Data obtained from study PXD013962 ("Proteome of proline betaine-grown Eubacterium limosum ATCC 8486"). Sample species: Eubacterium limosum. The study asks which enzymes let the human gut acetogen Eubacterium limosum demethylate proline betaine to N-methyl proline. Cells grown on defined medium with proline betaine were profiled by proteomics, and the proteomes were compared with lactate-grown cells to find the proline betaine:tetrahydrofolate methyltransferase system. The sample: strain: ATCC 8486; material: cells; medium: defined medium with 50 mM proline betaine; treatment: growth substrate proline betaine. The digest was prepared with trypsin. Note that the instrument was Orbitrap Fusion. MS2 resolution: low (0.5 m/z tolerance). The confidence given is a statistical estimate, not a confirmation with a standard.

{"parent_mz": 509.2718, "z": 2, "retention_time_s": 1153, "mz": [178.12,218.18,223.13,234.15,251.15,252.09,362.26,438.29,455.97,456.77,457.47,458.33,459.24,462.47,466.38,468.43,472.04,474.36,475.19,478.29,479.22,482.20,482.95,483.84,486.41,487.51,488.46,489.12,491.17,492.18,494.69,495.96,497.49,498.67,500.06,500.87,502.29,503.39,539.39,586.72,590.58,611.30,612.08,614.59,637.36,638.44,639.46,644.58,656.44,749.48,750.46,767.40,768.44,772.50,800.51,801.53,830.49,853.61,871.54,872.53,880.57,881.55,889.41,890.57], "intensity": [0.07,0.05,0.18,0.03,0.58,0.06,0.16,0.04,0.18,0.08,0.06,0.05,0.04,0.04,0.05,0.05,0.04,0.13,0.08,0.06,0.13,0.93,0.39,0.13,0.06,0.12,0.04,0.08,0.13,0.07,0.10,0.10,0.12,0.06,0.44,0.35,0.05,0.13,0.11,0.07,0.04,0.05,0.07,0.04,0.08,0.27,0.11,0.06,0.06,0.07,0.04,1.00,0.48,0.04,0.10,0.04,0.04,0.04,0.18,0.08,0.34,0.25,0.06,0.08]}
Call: HLEVTGYAK, 0.99
Mods: none
Backbone bonds with an ion: 8 of 8
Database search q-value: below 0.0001
Protein: ATP phosphoribosyltransferase regulatory subunit (hisZ, A0ABT5UW81)
Organism: Eubacterium limosum
Residues the ladder does not order: none
Annotation:
ion	m/z
y2	218.18
a2	223.13
b2	251.15
b3-H2O	362.26
y4	438.29
b4	479.22
parent-H2O 2+	500.06
y5	539.39
b6	637.36
y6	638.44
y6 isotope	639.46
y7-H2O	749.48
y7	767.40
y7 isotope	768.44
a7	772.50
b7	800.51
b7 isotope	801.53
b8	871.54
b8 isotope	872.53
y8	880.57
y8 isotope	881.55